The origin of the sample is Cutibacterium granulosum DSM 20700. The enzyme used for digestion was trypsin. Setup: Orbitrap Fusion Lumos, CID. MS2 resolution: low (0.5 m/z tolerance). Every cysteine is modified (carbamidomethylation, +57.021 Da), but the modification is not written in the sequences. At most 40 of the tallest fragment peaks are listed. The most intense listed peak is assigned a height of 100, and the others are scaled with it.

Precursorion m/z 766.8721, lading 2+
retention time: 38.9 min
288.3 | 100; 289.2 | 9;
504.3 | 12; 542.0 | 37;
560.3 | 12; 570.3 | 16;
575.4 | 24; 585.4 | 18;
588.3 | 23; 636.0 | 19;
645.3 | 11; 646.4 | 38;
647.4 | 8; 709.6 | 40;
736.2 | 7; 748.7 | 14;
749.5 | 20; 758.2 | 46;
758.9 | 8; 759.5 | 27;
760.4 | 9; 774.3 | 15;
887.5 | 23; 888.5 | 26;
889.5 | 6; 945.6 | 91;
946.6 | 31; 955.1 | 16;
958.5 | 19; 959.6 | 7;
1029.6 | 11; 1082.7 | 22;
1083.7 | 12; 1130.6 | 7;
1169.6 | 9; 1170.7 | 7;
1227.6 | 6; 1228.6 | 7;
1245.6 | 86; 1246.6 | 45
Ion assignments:
288.3	y(2) +LR
504.3	y(4) +TD
575.4	y(5) +A
646.4	y(6) +A
759.5	y(7) +L
888.5	y(8) +E
945.6	y(9) +G
1082.7	y(10) +H
542.0	y(10)^2
1169.6	y(11) +S
585.4	y(11)^2
636.0	y(12)^2 +T
709.6	y(13)^2 +F
588.3	b(5)
645.3	b(6) +G
774.3	b(7) +E
887.5	b(8) +L
958.5	b(9) +A
1029.6	b(10) +A
1130.6	b(11) +T
1245.6	b(12) +D
570.3	b(5)-18
1227.6	b(12)-18
1228.6	b(12)-17
560.3	a(5)
758.2	p-18^2
647.4	y(6) iso1
760.4	y(7) iso1
889.5	y(8) iso1
946.6	y(9) iso1
959.6	b(9) iso1
1083.7	y(10) iso1
1170.7	y(11) iso1
1246.6	b(12) iso1
Best candidate: DFTSHGELAATDLR, probability 0.99
PTMs: none | Calculated monoisotopic mass: 1531.7267 Da | Mass error: +1.9 ppm | Share of listed intensity explained: 92% | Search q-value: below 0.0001 | Observed mass: 1531.730 Da | Order taken from the database: L13-R14